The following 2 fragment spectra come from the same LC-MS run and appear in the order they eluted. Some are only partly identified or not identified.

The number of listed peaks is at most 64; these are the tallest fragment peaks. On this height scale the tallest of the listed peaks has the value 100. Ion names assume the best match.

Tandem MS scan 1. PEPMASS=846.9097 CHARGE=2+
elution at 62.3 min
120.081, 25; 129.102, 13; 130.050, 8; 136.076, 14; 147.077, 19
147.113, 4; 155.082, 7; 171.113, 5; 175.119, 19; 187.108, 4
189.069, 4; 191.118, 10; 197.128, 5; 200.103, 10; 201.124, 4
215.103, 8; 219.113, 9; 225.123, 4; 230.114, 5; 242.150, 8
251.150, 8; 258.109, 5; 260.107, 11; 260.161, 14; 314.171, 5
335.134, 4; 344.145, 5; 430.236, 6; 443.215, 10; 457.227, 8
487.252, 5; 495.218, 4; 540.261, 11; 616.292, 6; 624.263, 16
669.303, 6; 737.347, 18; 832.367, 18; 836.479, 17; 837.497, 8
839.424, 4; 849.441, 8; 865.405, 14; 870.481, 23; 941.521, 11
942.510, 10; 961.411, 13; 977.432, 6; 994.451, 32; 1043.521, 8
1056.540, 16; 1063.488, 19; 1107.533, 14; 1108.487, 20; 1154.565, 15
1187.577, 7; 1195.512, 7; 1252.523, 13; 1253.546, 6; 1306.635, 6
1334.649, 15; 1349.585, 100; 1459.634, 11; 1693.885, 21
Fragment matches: [(120.081, "imm(F)"), (870.481, "y10+"), (175.119, "y1+"), (1056.540, "y12+"), (1334.649, "y14+"), (941.521, "y11+"), (260.107, "b3+"), (1187.577, "y13+"), (189.069, "b2+")]
Putative peptide: MGAVFMDAPVSGGVGAAR (fairly confident)
Bonds covered: 8 of 17; Precursor neutral mass: 1691.805 Da

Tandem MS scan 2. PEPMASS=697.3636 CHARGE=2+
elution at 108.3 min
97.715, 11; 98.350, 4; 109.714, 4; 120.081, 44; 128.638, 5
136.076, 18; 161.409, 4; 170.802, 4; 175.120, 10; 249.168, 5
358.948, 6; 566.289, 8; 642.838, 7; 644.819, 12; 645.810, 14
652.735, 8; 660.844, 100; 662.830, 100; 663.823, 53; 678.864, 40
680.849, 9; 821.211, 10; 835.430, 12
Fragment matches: no assignments
Putative peptide: no peptide assigned
Precursor neutral mass: 1392.713 Da

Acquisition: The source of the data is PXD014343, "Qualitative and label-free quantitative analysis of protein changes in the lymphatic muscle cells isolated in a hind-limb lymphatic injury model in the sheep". The biological source of the sample is Ovis aries. Recorded for this sample: material: primary lymphatic muscle cells (cultured); medium: DMEM high glucose with 10% fetal bovine serum; pooling: cells pooled from three sheep by leg of origin. Protease used: trypsin. The instrument used was Q Exactive.